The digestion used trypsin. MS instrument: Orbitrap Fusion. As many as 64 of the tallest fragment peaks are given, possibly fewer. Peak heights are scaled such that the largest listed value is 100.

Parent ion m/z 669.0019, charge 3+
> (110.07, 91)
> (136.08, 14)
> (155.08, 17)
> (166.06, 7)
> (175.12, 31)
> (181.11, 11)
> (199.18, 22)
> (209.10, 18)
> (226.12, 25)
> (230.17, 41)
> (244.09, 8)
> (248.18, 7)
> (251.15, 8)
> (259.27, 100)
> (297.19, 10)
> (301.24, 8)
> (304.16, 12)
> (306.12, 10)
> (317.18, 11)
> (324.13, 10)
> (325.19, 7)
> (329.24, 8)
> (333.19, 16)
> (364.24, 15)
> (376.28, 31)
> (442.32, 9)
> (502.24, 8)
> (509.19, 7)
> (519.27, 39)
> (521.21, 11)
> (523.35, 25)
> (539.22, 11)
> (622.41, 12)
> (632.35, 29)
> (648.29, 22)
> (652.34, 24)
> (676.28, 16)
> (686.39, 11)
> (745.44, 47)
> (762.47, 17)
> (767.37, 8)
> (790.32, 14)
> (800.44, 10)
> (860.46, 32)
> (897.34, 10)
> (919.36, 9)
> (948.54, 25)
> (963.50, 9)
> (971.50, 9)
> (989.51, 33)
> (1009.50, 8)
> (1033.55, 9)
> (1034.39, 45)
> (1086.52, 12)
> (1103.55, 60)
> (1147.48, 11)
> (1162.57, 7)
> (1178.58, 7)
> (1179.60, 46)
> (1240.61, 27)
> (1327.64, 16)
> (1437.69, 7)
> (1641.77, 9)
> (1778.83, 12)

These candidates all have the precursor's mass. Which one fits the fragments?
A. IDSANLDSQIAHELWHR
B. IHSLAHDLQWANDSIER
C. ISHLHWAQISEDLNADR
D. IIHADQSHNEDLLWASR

D, IIHADQSHNEDLLWASR.

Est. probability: 0.99
Peak assignments: 110.07 [immonium H]; 1103.55 [y9]; 745.44 [y6]; 519.27 [y4]; 989.51 [y8]; 860.46 [y7]; 175.12 [y1]; 632.35 [y5]; 1240.61 [y10]; 199.18 [a2]; 209.10 [internal-HA]; 1327.64 [y11]; 333.19 [y3]; 364.24 [b3]; 1086.52 [y9-NH3]; 1778.83 [y15]; 181.11 [internal-HA-CO]; 324.13 [internal-HAD]; 1641.77 [y14]; 971.50 [y8-H2O]; 244.09 [internal-DQ]; 251.15 [internal-IH]; 502.24 [y4-NH3]; 1437.69 [y12-H2O]